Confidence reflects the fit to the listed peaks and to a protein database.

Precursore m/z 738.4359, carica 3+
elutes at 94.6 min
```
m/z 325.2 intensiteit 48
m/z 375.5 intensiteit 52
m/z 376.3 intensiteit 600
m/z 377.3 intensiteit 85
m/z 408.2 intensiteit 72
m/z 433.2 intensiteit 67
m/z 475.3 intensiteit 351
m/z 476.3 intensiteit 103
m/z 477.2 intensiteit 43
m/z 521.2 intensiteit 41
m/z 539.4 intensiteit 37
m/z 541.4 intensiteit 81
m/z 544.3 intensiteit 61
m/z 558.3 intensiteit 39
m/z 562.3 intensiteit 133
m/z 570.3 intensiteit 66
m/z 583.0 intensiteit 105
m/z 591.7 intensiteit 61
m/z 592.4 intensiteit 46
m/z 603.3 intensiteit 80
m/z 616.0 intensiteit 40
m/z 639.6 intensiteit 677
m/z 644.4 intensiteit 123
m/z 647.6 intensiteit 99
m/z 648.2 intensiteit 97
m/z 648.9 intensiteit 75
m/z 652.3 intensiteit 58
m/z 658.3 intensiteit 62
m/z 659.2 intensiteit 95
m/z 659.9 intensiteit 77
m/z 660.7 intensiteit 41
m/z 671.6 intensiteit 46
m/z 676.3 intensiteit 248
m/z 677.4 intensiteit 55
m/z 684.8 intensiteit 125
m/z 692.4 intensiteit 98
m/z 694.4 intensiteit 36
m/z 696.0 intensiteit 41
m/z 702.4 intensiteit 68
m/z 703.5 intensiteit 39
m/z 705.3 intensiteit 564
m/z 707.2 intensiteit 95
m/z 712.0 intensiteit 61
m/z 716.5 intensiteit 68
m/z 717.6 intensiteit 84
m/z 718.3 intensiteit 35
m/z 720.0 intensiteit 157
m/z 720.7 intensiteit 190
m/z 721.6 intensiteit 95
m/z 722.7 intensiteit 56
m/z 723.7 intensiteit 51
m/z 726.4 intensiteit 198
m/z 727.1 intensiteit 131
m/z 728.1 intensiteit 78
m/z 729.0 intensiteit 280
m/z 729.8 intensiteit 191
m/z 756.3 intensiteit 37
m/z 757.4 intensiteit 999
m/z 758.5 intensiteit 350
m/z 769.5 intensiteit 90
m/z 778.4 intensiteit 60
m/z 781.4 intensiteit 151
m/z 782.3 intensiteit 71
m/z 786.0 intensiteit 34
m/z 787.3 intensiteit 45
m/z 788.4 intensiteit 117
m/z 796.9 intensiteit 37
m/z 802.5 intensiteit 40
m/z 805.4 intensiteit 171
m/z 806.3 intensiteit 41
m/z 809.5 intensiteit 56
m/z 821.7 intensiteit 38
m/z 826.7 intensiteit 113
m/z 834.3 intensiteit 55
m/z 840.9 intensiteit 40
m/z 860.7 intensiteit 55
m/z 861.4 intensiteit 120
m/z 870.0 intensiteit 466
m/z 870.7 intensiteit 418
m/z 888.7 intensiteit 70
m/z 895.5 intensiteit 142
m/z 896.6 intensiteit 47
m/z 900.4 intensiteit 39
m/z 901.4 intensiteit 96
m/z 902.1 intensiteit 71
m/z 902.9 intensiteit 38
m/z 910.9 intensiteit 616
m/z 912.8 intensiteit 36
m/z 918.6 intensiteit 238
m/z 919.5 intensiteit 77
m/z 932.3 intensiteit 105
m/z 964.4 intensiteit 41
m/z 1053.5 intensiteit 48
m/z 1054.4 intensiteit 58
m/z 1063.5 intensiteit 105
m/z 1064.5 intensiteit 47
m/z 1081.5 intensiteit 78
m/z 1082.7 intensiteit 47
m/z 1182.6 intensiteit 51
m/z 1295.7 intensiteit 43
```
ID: [TMT6plex]-ANASAIPGK[Acetyl]TILENSVK[TMT6plex]
Conf.: high
Not ruled out: none close
Elemental formula: C92[13C]8H171N23[15N]2O30; Calculated monoisotopic mass: 2212.2833 Da; Error: +1.2 ppm; Intensity explained: 54%; Precursor neutral mass: 2212.286 Da
Annotated peaks: b6 at 757.4, b11-H2O++ at 639.6, y1 at 376.3, b12++ at 705.3, b15++ at 870.0, y2 at 475.3, b6 iso1 at 758.5, y11++ at 729.0, y4 at 676.3, y6 at 918.6, y5 at 805.4, y11-H2O++ at 720.0, y3 at 562.3, b5 at 644.4, b15-NH3++ or b15-H2O++ at 861.4, y5-NH3 at 788.4, b14++ at 826.7, b10-H2O++ at 583.0, y2 iso1 at 476.3, b11++ at 648.2, y6-NH3 at 901.4, b13++ at 769.5, y1 iso1 at 377.3, b9++ at 541.4, b9 at 1081.5, y3-H2O at 544.3, y4 iso1 at 677.4, b10 at 1182.6, b9 iso1 at 1082.7, b11 at 1295.7, y5 iso1 at 806.3

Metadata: Species of origin: Homo sapiens. The sample: material: cells; health: high grade serous ovarian cancer; extract: acetyl-lysine peptide enrichment (acetylome); multiplexed conditions: cell line pairs (platinum-sensitive and resistant), carboplatin 8 h, 24 h or vehicle, plus bridge channel. The digesting enzyme was trypsin. Tandem mass spectra were obtained on Orbitrap Fusion by means of CID fragmentation. Fragment m/z values are accurate only to about 0.5.